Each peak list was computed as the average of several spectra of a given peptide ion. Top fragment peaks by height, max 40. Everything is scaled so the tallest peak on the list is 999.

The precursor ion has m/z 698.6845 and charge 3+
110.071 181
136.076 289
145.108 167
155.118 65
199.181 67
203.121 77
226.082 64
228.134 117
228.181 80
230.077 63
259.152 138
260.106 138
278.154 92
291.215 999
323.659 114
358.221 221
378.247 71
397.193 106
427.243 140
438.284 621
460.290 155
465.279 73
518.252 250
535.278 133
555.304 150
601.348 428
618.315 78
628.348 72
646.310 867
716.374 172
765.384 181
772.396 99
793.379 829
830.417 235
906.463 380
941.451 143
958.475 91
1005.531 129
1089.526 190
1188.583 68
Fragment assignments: 136.076 [imm Y], 145.108 [tag ion], 230.077 [ND internal], 259.152 [b1+], 260.106 [VC(cam) internal], 291.215 [y1+], 358.221 [b2+], 438.284 [y2+], 518.252 [b3+], 601.348 [y3+], 618.315 [a4+], 646.310 [b4+], 716.374 [y4+], 765.384 [a5+], 793.379 [b5+], 830.417 [y5+], 906.463 [b6+], 941.451 [y6-NH3+], 958.475 [y6+], 1005.531 [b7+], 1089.526 [y7+], 1188.583 [y8+]
Rank 1: (itraq4)-NVC(cam)QFIVMQNDYFK(itraq4) (firm, 99%)
Matched intensity: 78% | Bonds covered: 13 of 13 | Stretches of unproven order: none

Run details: The origin of the sample is Plasmodium falciparum. Ion dissociation was performed by HCD.